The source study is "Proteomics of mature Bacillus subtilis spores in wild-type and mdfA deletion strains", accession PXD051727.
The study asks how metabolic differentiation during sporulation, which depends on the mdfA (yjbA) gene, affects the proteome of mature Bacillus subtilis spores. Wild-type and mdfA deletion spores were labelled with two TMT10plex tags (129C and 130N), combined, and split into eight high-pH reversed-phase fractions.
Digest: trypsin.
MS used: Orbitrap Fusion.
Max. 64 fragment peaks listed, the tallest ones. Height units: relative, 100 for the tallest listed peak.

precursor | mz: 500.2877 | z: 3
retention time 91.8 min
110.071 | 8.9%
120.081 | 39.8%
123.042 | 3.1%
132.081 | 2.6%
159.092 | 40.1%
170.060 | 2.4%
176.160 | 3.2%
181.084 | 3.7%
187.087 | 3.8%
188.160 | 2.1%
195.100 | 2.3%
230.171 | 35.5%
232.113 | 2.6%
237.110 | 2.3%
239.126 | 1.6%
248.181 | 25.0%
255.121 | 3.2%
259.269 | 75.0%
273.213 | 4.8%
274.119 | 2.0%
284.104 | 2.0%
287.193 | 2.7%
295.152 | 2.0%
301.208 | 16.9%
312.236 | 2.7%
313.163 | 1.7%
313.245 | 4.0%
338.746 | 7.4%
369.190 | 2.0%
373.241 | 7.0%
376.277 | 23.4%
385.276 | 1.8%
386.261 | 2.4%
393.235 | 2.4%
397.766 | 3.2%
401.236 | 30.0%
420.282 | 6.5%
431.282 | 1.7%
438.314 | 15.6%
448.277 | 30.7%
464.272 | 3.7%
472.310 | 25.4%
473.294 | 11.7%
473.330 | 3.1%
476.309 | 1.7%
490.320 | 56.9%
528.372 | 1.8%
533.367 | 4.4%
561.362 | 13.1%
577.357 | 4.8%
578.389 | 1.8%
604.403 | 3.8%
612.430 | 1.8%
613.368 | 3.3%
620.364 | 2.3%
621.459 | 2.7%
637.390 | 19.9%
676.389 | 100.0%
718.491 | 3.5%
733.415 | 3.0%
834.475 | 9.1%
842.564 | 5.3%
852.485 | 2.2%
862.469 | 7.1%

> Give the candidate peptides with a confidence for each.
[TMT6plex]-AFIDWFNK[TMT6plex]
Confidence in the match: 0.99

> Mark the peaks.
676.389 [b4+]; 490.320 [y2+]; 159.092 [imm W]; 120.081 [imm F]; 230.171 [whole tag]; 448.277 [b2+]; 472.310 [y2-H2O+]; 376.277 [y1+]; 637.390 [y3+]; 301.208 [b1+]; 561.362 [b3+]; 473.294 [y2-NH3+]; 834.475 [a5+]; 862.469 [b5+]; 420.282 [a2+]; 273.213 [a1+]; 533.367 [a3+]; 620.364 [y3-NH3+]